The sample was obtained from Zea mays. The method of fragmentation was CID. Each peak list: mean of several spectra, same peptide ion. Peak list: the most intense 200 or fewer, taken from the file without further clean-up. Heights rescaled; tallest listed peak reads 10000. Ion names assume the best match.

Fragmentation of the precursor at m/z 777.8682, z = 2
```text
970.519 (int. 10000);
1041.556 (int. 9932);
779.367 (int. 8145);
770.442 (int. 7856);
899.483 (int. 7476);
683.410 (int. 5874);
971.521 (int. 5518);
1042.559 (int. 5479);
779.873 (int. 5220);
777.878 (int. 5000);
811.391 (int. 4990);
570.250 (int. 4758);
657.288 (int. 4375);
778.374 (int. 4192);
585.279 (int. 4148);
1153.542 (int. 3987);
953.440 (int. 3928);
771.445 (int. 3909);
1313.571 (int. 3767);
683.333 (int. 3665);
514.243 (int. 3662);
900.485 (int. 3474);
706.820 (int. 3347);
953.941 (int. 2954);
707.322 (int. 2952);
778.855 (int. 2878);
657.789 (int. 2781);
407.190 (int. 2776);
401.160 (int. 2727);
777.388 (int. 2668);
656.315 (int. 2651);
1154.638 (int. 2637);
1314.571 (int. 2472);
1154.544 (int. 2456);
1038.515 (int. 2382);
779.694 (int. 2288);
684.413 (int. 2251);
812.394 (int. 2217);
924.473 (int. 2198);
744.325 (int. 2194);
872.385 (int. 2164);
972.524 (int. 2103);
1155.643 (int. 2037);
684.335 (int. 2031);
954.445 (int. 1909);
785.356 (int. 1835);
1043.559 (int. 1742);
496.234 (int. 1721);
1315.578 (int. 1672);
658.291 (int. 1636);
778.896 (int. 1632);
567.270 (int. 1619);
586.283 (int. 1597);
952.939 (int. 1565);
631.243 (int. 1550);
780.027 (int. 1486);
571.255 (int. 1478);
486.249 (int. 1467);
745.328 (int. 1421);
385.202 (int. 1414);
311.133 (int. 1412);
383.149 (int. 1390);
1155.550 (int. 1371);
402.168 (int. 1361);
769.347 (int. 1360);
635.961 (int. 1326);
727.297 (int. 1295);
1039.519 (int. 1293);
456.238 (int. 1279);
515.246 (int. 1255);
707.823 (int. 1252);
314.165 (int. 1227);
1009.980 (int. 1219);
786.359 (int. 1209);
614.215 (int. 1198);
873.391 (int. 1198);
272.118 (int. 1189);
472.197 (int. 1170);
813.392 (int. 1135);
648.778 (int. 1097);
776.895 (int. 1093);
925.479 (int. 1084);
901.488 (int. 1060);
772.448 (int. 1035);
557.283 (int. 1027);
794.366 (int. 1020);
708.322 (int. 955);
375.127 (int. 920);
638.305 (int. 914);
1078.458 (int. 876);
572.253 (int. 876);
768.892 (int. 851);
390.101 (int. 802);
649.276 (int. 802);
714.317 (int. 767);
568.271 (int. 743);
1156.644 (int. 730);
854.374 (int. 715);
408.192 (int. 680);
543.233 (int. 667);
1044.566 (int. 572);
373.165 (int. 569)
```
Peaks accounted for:
* 407.190 = y3
* 570.250 = y4
* 683.333 = y5
* 811.391 = y6
* 924.473 = y7
* 1038.515 = y8
* 1153.542 = y9
* 1313.571 = y10
* 657.288 = y10²⁺
* 706.820 = y11²⁺
* 631.243 = b6
* 744.325 = b7
* 872.385 = b8
* 794.366 = y6-NH3
* 648.778 = y10-NH3²⁺
* 614.215 = b6-NH3
* 727.297 = b7-NH3
* 854.374 = b8-H2O
* 769.347 = prec-NH3²⁺
* 375.127 = int. VC[Carbamidomethyl]D
* 390.101 = int. C[Carbamidomethyl]DN
* 408.192 = int. LYM
* 571.255 = y4 iso1
* 572.253 = y4 iso2
* 649.276 = y10-NH3²⁺ iso1
* 657.789 = y10²⁺ iso1
* 658.291 = y10²⁺ iso2
* 684.335 = y5 iso1
* 707.322 = y11²⁺ iso1
* 707.823 = y11²⁺ iso2
* 708.322 = y11²⁺ iso3
* 745.328 = b7 iso1
* 812.394 = y6 iso1
* 813.392 = y6 iso2
* 873.391 = b8 iso1
* 925.479 = y7 iso1
* 1039.519 = y8 iso1
* 1154.544 = y9 iso1
* 1155.550 = y9 iso2
* 1314.571 = y10 iso1
* 1315.578 = y10 iso2
Putative peptide: AAVC[Carbamidomethyl]DNLQLYMEK
Certainty: 99%
Modified residues: carbamidomethylation on C4
Bonds covered: 9 of 12
Order not shown by the fragments: M11-K13